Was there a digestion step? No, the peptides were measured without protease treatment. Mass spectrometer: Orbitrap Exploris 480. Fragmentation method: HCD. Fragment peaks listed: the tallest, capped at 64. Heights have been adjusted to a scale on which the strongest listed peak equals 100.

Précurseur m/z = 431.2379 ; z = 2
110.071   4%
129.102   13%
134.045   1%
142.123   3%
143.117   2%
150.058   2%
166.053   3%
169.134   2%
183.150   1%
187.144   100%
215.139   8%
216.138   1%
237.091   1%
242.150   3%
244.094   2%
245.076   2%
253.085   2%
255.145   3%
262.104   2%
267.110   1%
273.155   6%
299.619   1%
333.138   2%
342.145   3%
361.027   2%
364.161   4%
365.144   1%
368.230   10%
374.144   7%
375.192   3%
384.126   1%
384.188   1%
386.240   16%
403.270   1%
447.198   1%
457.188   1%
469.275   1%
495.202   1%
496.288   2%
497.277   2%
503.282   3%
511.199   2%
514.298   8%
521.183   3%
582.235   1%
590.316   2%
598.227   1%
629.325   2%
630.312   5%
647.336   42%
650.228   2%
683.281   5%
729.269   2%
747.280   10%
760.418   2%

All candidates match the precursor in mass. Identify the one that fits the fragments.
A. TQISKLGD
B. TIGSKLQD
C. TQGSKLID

The answer is B, TIGSKLQD.

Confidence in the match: 99%
Ions assigned: y1 (134.045); a2 (187.144); b2 (215.139); int LQ (242.150); y2-H2O (244.094); y2-NH3 (245.076); int GSK-H2O (255.145); y2 (262.104); int GSK (273.155); y3 (375.192); int IGSK (386.240); b5-H2O (469.275); y4 (503.282); y5 (590.316); y6-H2O (629.325); y6-NH3 (630.312); y6 (647.336); y7 (760.418)